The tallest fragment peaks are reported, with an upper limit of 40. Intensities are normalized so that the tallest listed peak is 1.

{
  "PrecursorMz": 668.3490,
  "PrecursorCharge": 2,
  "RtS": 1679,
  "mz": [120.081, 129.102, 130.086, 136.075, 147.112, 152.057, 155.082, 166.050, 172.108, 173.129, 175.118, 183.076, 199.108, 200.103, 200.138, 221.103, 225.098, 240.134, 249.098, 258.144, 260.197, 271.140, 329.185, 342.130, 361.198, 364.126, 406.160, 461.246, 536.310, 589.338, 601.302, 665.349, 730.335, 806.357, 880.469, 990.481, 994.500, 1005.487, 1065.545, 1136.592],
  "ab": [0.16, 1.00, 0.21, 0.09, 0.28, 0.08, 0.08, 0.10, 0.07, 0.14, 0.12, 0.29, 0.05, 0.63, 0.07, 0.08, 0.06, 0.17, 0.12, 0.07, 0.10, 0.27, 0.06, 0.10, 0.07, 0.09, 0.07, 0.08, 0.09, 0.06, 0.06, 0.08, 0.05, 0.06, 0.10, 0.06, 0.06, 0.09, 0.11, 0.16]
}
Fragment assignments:
y1: 147.11
y2: 260.20
y4: 536.31
y5: 665.35
y7: 880.47
y9: 1065.55
y10: 1136.59
b2: 200.10
b3: 271.14
y1-H2O: 129.10
y1-NH3: 130.09
b2-NH3: 183.08
a2: 172.11
internal KE-H2O: 240.13
internal KE: 258.14
internal EEF: 406.16
F immonium: 120.08
Best candidate: AQAANSKEEFLK
Match confidence: about even, 50%
Runners-up: AQAANSKEEFIK (about even, 50%)
Mass alone cannot separate the I and L versions.

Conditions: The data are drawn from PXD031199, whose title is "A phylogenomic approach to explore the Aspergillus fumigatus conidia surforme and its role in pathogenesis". Sample details: material: conidial surface peptides (trypsin shaving); medium: potato dextrose agar. The protease used was trypsin. Acquisition instrument: Q Exactive HF.